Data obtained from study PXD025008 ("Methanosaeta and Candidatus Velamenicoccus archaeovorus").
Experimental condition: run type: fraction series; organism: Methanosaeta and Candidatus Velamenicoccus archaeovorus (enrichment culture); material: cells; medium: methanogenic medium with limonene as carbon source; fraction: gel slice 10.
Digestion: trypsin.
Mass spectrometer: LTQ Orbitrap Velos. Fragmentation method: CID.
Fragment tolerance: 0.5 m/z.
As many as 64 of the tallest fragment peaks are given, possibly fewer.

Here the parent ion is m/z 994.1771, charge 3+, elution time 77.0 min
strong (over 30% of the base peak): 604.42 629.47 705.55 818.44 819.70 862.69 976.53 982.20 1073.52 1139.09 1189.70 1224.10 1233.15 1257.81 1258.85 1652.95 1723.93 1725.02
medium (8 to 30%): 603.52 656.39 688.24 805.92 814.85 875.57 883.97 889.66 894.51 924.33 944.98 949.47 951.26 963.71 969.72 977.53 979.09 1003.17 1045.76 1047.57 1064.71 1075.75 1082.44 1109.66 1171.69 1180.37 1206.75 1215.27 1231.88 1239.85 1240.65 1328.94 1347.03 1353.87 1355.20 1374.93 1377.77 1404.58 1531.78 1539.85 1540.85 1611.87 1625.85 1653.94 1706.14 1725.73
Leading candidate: IFSSTDLESLLM[+15.9949]GELAPLASAITSDINR [fairly confident, 90%]
Molecular formula: C129H214N32O46S | Monoisotopic mass: 2979.5111 Da | Error: -0.5 ppm | Matched intensity: 60% | Bond coverage: 13 of 27 | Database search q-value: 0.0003 | Precursor neutral mass: 2979.509 Da | Order not shown by the fragments: I1-L10, G13-E14, P17-L18, S24-I26, N27-R28
Ion assignments: 604.42 is y5 | 629.47 is y12++ | 705.55 is y6 | 814.85 is y16++ | 818.44 is y7 | 862.69 is b16++ | 875.57 is b8-H2O | 889.66 is y8 | 944.98 is y18++ | 976.53 is y9 | 977.53 is y9 isotope | 1003.17 is b19++ | 1047.57 is y10 | 1082.44 is b21++ | 1139.09 is b22++ | 1180.37 is b23-H2O++ | 1206.75 is b11 | 1239.85 is y12-H2O | 1257.81 is y12 | 1258.85 is y12 isotope | 1328.94 is y13 | 1347.03 is b26++ | 1353.87 is b12 | 1539.85 is b14 | 1540.85 is b14 isotope | 1652.95 is b15 | 1653.94 is b15 isotope | 1723.93 is b16 | 1725.02 is b16 isotope